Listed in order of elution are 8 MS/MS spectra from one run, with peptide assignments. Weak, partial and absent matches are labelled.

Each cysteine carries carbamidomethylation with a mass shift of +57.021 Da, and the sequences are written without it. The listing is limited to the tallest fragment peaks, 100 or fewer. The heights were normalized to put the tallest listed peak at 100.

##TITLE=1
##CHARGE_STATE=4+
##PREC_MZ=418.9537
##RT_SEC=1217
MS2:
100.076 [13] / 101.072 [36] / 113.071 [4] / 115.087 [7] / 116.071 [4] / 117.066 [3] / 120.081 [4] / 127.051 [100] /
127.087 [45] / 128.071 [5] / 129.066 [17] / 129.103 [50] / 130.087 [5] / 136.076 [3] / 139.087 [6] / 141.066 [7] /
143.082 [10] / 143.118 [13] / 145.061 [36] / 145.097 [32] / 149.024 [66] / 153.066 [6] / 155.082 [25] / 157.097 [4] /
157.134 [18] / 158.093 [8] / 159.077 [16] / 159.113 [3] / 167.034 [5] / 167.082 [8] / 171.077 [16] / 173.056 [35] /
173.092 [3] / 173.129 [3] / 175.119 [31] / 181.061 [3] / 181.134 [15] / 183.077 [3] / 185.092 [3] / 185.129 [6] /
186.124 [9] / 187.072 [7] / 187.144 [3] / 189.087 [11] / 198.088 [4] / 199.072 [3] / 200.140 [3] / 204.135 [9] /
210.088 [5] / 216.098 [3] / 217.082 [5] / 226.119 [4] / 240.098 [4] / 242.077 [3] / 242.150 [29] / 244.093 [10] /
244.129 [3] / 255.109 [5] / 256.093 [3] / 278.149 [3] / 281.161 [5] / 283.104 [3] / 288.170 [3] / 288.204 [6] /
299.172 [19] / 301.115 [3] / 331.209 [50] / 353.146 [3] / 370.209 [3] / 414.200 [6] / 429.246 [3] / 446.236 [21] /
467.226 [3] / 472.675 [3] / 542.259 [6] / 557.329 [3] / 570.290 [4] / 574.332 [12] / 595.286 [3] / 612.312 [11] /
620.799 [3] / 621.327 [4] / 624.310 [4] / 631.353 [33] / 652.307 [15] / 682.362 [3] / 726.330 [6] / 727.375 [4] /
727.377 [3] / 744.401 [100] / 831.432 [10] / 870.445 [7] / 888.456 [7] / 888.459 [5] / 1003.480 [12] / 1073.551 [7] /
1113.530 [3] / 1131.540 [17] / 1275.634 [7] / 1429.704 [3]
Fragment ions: [(175.119, "y(1)"), (331.209, "y(3)"), (446.236, "y(4)"), (574.332, "y(5)"), (631.353, "y(6)"), (744.401, "y(7)"), (831.432, "y(8)"), (888.456, "y(9)"), (1003.480, "y(10)"), (1131.540, "y(12)"), (1429.704, "y(15)"), (173.056, "b(2)"), (244.093, "b(3)"), (301.115, "b(4)"), (542.259, "b(6)"), (158.093, "y(1)-17"), (727.375, "y(7)-17"), (870.445, "y(9)-18"), (1113.530, "y(12)-18"), (283.104, "b(4)-18"), (652.307, "b(8)-18"), (145.061, "a(2)"), (216.098, "a(3)"), (299.172, "int(GP[Oxidation]K)"), (370.209, "int(AGP[Oxidation]K)"), (414.200, "int(P[Oxidation]GKD)"), (570.290, "int(P[Oxidation]GKDGV)")]
Proposed peptide: GDAGP[Oxidation]KGADGSP[Oxidation]GKDGVR, probability 65%; else something unlisted, probability 35%

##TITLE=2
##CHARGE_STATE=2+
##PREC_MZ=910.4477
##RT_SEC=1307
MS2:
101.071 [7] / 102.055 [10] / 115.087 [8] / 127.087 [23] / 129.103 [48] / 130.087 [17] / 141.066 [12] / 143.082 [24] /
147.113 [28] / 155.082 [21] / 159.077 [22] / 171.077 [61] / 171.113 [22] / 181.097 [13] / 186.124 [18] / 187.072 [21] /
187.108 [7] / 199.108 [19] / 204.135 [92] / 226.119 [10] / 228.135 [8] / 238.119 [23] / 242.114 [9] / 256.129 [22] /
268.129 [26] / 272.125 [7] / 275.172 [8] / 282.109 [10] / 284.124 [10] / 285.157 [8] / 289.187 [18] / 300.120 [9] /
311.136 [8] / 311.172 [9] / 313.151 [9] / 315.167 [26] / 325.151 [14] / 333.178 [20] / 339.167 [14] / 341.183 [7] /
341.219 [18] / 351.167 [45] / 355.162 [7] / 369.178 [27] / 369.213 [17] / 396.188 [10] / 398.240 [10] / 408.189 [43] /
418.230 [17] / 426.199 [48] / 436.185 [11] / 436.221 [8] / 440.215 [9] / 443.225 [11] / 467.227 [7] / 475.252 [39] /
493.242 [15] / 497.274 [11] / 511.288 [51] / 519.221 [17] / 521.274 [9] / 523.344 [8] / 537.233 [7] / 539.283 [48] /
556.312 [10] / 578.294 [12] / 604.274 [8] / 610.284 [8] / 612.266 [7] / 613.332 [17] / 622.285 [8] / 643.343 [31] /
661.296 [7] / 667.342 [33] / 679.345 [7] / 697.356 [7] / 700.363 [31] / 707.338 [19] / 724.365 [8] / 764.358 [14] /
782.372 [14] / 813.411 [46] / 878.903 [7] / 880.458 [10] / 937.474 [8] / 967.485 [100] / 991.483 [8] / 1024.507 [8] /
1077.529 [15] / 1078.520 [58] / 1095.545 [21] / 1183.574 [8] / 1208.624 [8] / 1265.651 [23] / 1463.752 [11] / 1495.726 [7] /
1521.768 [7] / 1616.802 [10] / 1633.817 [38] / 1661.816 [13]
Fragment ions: [(147.113, "y(1)"), (204.135, "y(2)"), (275.172, "y(3)"), (613.332, "y(7)"), (880.458, "y(10)"), (937.474, "y(11)"), (1024.507, "y(12)"), (1661.816, "y(19)"), (159.077, "b(2)"), (256.129, "b(3)"), (369.178, "b(4)"), (426.199, "b(5)"), (129.103, "y(1)-18"), (130.087, "y(1)-17"), (186.124, "y(2)-18"), (187.108, "y(2)-17"), (141.066, "b(2)-18"), (238.119, "b(3)-18"), (351.167, "b(4)-18"), (408.189, "b(5)-18"), (228.135, "a(3)"), (341.183, "a(4)"), (242.114, "int(SGP)"), (268.129, "int(GPP[Oxidation])"), (284.124, "int(P[Oxidation]GP[Oxidation])"), (313.151, "int(P[Oxidation]GAA)"), (315.167, "int(GISG)"), (325.151, "int(GPP[Oxidation]G)"), (339.167, "int(PP[Oxidation]GA)"), (355.162, "int(SGPP[Oxidation])"), (467.227, "int(PP[Oxidation]GAAG)")]
Proposed peptide: TGPP[Oxidation]GP[Oxidation]SGISGPP[Oxidation]GPP[Oxidation]GAAGK, probability 65%; else something unlisted, probability 35%

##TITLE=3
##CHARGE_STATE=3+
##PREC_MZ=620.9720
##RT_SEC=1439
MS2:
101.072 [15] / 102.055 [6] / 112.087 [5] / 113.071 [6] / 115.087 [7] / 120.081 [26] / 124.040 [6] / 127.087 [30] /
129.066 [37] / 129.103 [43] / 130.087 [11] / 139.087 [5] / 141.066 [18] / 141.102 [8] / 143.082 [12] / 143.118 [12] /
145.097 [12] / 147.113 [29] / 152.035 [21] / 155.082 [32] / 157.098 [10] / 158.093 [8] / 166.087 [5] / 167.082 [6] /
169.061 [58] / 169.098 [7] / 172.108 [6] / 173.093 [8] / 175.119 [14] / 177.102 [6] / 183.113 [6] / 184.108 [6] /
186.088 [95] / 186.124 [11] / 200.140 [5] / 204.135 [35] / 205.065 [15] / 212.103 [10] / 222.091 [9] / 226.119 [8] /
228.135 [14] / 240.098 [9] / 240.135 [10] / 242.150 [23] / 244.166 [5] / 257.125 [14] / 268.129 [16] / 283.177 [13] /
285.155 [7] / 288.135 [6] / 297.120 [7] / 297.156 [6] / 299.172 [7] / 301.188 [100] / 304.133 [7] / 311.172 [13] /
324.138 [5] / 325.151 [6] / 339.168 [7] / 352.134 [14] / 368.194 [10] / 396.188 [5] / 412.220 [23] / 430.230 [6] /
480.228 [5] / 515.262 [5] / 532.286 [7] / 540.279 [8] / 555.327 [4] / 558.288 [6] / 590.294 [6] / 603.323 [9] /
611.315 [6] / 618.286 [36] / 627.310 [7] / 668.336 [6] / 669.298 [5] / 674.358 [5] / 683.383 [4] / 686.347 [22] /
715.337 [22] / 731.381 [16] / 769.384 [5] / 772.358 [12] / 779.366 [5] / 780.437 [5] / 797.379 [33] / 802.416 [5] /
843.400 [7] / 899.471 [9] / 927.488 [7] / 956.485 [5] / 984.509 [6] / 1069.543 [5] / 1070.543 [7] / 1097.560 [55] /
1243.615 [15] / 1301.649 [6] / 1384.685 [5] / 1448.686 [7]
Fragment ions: [(147.113, "y(1)"), (204.135, "y(2)"), (301.188, "y(3)"), (430.230, "y(4)"), (558.288, "y(6)"), (686.347, "y(8)"), (927.488, "y(10)"), (984.509, "y(11)"), (1097.560, "y(12)"), (1301.649, "y(14)"), (1448.686, "y(15)"), (186.088, "b(2)"), (257.125, "b(3)"), (129.103, "y(1)-18"), (130.087, "y(1)-17"), (186.124, "y(2)-18"), (283.177, "y(3)-18"), (412.220, "y(4)-18"), (540.279, "y(6)-18"), (611.315, "y(7)-18"), (668.336, "y(8)-18"), (1384.685, "y(15)-64"), (169.061, "b(2)-17"), (240.098, "b(3)-17"), (297.120, "b(4)-17"), (396.188, "b(5)-17"), (158.093, "a(2)"), (115.087, "int(AA-28)"), (127.087, "int(PG-28)"), (129.066, "int(AG)"), (143.082, "int(AA)"), (155.082, "int(PG)"), (157.098, "int(GV)"), (205.065, "int(M[Oxidation]G)"), (228.135, "int(AGV)"), (242.150, "int(P[Oxidation]K)"), (299.172, "int(GP[Oxidation]K)"), (304.133, "int(GVM[Oxidation])"), (352.134, "int(M[Oxidation]GF)"), (101.072, "imm Q"), (102.055, "imm E"), (120.081, "imm F")]
Proposed peptide: GQAGVM[Oxidation]GFP[Oxidation]GP[Oxidation]KGAAGEPGK, probability 75%; else something unlisted, probability 25%

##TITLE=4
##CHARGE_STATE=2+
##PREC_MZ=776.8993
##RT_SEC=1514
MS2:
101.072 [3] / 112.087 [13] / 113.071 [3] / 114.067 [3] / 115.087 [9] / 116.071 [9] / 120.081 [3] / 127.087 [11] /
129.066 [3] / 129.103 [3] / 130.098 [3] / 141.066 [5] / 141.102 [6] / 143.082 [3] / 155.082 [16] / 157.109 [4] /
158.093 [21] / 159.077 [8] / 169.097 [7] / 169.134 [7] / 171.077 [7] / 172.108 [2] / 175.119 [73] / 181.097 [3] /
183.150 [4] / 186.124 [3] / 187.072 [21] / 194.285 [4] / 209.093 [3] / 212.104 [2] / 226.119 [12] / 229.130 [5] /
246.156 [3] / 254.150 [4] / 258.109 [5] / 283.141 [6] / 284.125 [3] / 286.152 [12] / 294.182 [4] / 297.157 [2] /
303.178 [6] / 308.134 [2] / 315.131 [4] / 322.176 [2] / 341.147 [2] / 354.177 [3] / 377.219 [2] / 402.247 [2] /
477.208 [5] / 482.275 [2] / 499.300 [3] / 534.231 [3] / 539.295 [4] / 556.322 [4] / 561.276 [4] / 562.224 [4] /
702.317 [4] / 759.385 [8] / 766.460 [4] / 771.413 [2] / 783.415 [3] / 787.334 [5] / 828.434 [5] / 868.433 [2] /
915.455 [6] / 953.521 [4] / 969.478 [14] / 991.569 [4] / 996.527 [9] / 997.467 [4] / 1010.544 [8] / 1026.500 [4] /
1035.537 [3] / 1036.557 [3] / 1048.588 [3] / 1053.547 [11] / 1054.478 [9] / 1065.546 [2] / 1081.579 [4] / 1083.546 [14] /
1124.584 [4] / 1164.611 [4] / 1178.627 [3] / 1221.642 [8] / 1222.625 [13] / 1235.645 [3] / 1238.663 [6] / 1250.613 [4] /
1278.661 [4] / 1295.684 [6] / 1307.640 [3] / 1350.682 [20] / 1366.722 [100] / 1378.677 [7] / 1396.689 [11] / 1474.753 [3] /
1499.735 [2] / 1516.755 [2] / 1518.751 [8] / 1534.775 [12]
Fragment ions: no ion series assigned
Proposed peptide: no reliable match

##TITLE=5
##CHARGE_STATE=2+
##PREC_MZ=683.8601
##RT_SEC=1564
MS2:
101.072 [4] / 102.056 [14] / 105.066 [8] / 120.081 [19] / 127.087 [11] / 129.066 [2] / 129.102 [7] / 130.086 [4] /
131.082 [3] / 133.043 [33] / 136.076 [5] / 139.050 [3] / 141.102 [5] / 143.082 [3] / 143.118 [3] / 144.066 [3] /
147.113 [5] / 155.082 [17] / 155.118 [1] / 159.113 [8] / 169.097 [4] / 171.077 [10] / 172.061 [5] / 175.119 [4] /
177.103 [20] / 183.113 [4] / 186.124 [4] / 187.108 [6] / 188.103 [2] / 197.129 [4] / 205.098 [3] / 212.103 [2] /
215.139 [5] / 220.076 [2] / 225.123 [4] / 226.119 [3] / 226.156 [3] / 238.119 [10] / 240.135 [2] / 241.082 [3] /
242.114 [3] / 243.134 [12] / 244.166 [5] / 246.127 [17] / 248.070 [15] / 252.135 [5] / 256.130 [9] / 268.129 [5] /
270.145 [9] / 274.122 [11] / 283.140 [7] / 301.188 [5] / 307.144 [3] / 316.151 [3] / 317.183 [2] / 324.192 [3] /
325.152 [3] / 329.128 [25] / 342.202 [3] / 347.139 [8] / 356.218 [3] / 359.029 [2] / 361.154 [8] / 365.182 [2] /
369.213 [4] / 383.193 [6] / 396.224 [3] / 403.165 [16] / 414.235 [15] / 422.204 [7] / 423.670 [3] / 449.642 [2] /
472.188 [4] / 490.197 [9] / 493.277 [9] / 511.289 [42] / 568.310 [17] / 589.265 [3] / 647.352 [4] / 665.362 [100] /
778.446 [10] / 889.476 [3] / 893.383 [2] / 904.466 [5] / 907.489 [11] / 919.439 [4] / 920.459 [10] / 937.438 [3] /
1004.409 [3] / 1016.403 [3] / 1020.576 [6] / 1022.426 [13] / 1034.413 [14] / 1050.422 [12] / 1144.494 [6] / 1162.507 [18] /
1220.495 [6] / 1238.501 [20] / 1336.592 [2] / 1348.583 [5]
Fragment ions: [(147.113, "y(1)"), (244.166, "y(2)"), (301.188, "y(3)"), (414.235, "y(4)"), (511.289, "y(5)"), (568.310, "y(6)"), (665.362, "y(7)"), (778.446, "y(8)"), (907.489, "y(9)"), (1020.576, "y(10)"), (187.108, "b(2)"), (347.139, "b(3)"), (589.265, "b(5)"), (129.102, "y(1)-18"), (130.086, "y(1)-17"), (226.156, "y(2)-18"), (396.224, "y(4)-18"), (889.476, "y(9)-18"), (169.097, "b(2)-18"), (329.128, "b(3)-18"), (159.113, "a(2)"), (252.135, "int(PGP)"), (268.129, "int(GPP[Oxidation])"), (325.152, "int(GPP[Oxidation]G)"), (356.218, "int(LEI)"), (361.154, "int(SCL)"), (365.182, "int(PGPP[Oxidation])"), (403.165, "int(CLE)"), (422.204, "int(PGPP[Oxidation]G)"), (490.197, "int(SCLE)"), (102.056, "imm E"), (133.043, "imm C(cam)")]
Proposed peptide: VSCLEIPGPP[Oxidation]GPK, probability 75%; else something unlisted, probability 25%

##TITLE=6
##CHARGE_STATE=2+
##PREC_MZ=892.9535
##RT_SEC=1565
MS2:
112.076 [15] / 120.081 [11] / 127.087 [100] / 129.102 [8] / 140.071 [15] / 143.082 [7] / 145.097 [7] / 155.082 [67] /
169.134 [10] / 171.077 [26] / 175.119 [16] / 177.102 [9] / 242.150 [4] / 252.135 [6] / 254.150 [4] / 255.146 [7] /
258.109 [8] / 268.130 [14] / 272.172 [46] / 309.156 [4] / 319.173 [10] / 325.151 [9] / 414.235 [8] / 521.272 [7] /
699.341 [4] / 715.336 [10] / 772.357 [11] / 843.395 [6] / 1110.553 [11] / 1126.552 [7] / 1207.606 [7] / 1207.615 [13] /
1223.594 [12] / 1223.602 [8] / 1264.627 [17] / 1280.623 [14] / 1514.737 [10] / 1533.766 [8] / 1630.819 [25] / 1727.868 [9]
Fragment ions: [(175.119, "y(1)"), (319.173, "y(3)"), (715.336, "y(7)"), (772.357, "y(8)"), (843.395, "y(9)"), (1110.553, "y(12)"), (1207.606, "y(13)"), (1264.627, "y(14)"), (1630.819, "y(18)"), (1727.868, "y(19)"), (155.082, "b(2)"), (268.130, "b(3)"), (325.151, "b(4)"), (521.272, "b(6)"), (127.087, "a(2)"), (143.082, "int(P[Oxidation]G-28)"), (171.077, "int(P[Oxidation]G)"), (242.150, "int(GLA)"), (252.135, "int(GPP)"), (254.150, "int(GPV)"), (309.156, "int(GPPG)")]
Proposed peptide: GPP[Oxidation]GPVGPPGLAGPP[Oxidation]GESGR, probability 35%; else GPPGP[Oxidation]VGPPGLAGPP[Oxidation]GESGR, probability 15%; else GPPGPVGPP[Oxidation]GLAGPP[Oxidation]GESGR, probability 15%; else something unlisted, probability 35%
The fragments leave the site open.

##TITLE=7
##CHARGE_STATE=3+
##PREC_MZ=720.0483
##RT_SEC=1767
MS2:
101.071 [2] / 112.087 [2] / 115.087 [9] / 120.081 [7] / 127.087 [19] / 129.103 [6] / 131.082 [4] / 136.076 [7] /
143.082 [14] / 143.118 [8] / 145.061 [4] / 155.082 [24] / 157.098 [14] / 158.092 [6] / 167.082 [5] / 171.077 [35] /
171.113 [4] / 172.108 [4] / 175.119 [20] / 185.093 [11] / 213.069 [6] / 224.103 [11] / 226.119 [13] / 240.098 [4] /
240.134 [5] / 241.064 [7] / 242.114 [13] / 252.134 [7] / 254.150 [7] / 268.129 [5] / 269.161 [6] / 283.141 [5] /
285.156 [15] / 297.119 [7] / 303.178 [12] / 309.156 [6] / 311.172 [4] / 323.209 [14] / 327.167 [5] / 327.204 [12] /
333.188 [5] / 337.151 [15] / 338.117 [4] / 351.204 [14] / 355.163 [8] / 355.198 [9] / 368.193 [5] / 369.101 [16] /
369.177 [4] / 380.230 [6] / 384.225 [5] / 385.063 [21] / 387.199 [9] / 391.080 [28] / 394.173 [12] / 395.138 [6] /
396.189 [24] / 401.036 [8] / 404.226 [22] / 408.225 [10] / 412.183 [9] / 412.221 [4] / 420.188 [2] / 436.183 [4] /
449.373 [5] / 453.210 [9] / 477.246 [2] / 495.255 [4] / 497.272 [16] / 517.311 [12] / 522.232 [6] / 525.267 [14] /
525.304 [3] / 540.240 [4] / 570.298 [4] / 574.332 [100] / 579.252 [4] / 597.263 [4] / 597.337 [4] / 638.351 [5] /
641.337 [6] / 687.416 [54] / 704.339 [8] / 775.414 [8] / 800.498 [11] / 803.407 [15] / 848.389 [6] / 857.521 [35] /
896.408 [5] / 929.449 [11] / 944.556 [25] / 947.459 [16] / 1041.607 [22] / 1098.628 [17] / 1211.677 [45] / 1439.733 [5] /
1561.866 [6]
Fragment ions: [(175.119, "y(1)"), (303.178, "y(3)"), (404.226, "y(4)"), (517.311, "y(5)"), (574.332, "y(6)"), (687.416, "y(7)"), (800.498, "y(8)"), (857.521, "y(9)"), (944.556, "y(10)"), (1041.607, "y(11)"), (1098.628, "y(12)"), (1211.677, "y(13)"), (1561.866, "y(17)"), (145.061, "b(2)"), (412.183, "b(5)"), (540.240, "b(6)"), (597.263, "b(7)"), (848.389, "b(10)"), (947.459, "b(11)"), (158.092, "y(1)-17"), (387.199, "y(4)-17"), (597.337, "y(13)-18^2"), (240.098, "b(3)-18"), (297.119, "b(4)-18"), (394.173, "b(5)-18"), (522.232, "b(6)-18"), (579.252, "b(7)-18"), (929.449, "b(11)-18"), (127.087, "int(GP-28)"), (129.103, "int(GV-28)"), (143.082, "int(P[Oxidation]G-28)"), (143.118, "int(GL-28)"), (155.082, "int(GP)"), (157.098, "int(GV)"), (167.082, "int(PS-18)"), (171.077, "int(P[Oxidation]G)"), (171.113, "int(GL)"), (185.093, "int(PS)"), (224.103, "int(GPS-18)"), (226.119, "int(PQ)"), (242.114, "int(GPS)"), (252.134, "int(GPP)"), (254.150, "int(PGV)"), (268.129, "int(P[Oxidation]GP)"), (283.141, "int(GPQ)"), (309.156, "int(GPPG)"), (327.167, "int(GVP[Oxidation]G)"), (351.204, "int(PPGV)"), (355.163, "int(SP[Oxidation]GP)"), (355.198, "int(PSGL)"), (396.189, "int(P[Oxidation]GPQ)"), (453.210, "int(P[Oxidation]GPQG)"), (477.246, "int(PQGPP)"), (525.267, "int(P[Oxidation]GPSGL)"), (525.304, "int(PSGLIG)"), (101.071, "imm Q"), (112.087, "imm R-17")]
Proposed peptide: GSP[Oxidation]GPQGPPGVP[Oxidation]GPSGLIGITGAR, probability 70%; else something unlisted, probability 30%

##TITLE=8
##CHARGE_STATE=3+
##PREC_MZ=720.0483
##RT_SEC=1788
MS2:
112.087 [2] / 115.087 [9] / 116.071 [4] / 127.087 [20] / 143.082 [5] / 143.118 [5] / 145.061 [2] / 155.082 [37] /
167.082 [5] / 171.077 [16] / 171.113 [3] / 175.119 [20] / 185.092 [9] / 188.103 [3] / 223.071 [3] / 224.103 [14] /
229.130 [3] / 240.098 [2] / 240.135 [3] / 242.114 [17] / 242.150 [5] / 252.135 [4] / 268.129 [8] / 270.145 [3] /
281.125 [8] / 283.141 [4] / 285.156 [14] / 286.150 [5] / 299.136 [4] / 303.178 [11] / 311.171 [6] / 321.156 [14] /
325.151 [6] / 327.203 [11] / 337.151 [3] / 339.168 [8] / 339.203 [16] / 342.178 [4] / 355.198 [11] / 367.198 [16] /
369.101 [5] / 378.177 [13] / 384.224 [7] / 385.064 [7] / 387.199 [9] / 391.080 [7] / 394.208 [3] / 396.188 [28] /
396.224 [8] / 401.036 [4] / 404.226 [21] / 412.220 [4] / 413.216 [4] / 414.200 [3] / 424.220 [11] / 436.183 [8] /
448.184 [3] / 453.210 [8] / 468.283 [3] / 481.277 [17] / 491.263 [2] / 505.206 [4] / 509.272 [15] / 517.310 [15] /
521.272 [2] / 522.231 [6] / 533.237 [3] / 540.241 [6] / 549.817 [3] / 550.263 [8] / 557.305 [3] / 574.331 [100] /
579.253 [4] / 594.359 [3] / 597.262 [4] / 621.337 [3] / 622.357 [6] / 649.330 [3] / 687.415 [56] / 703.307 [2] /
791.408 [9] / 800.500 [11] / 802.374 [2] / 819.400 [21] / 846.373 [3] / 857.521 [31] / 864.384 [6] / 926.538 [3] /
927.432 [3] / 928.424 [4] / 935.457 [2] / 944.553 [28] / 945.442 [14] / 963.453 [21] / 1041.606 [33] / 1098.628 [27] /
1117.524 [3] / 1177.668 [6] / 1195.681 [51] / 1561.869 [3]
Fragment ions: [(175.119, "y(1)"), (303.178, "y(3)"), (404.226, "y(4)"), (517.310, "y(5)"), (574.331, "y(6)"), (687.415, "y(7)"), (800.500, "y(8)"), (857.521, "y(9)"), (944.553, "y(10)"), (1041.606, "y(11)"), (1098.628, "y(12)"), (549.817, "y(12)^2"), (1195.681, "y(13)"), (1561.869, "y(17)"), (145.061, "b(2)"), (242.114, "b(3)"), (299.136, "b(4)"), (540.241, "b(6)"), (597.262, "b(7)"), (864.384, "b(10)"), (963.453, "b(11)"), (1117.524, "b(13)"), (229.130, "y(2)-17"), (286.150, "y(3)-17"), (387.199, "y(4)-17"), (557.305, "y(6)-17"), (926.538, "y(10)-18"), (1177.668, "y(13)-18"), (224.103, "b(3)-18"), (281.125, "b(4)-18"), (522.231, "b(6)-18"), (579.253, "b(7)-18"), (846.373, "b(10)-18"), (945.442, "b(11)-18"), (935.457, "a(11)"), (127.087, "int(PG-28)"), (143.082, "int(GP[Oxidation]-28)"), (143.118, "int(GL-28)"), (155.082, "int(PG)"), (167.082, "int(SP-18)"), (171.077, "int(GP[Oxidation])"), (171.113, "int(GL)"), (185.092, "int(SP)"), (252.135, "int(PGP)"), (268.129, "int(PGP[Oxidation])"), (270.145, "int(P[Oxidation]GV)"), (283.141, "int(QGP)"), (311.171, "int(GVPG)"), (325.151, "int(GPP[Oxidation]G)"), (339.168, "int(PGPS)"), (355.198, "int(PSGL)"), (367.198, "int(PP[Oxidation]GV)"), (396.188, "int(PGP[Oxidation]Q)"), (424.220, "int(P[Oxidation]GVPG)"), (453.210, "int(PGP[Oxidation]QG)"), (468.283, "int(PSGLI)"), (509.272, "int(PGPSGL)"), (521.272, "int(PP[Oxidation]GVPG)"), (550.263, "int(PGP[Oxidation]QGP)"), (112.087, "imm R-17")]
Proposed peptide: GSPGP[Oxidation]QGPP[Oxidation]GVPGPSGLIGITGAR, probability 60%; else GSP[Oxidation]GPQGPP[Oxidation]GVPGPSGLIGITGAR, probability 5%; else something unlisted, probability 35%
The fragments leave the site open.

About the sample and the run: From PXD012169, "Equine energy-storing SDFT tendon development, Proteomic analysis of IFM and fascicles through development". The sample was sourced from Equus caballus. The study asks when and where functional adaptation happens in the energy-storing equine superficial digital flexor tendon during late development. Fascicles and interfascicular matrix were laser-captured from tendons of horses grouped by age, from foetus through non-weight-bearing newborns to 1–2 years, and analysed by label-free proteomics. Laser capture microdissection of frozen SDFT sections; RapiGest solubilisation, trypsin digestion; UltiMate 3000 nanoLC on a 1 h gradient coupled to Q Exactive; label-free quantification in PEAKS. Conditions of this sample: material: superficial digital flexor tendon interfascicular matrix. Peptides were generated by digestion with trypsin. Mass spectrometer used: Q Exactive.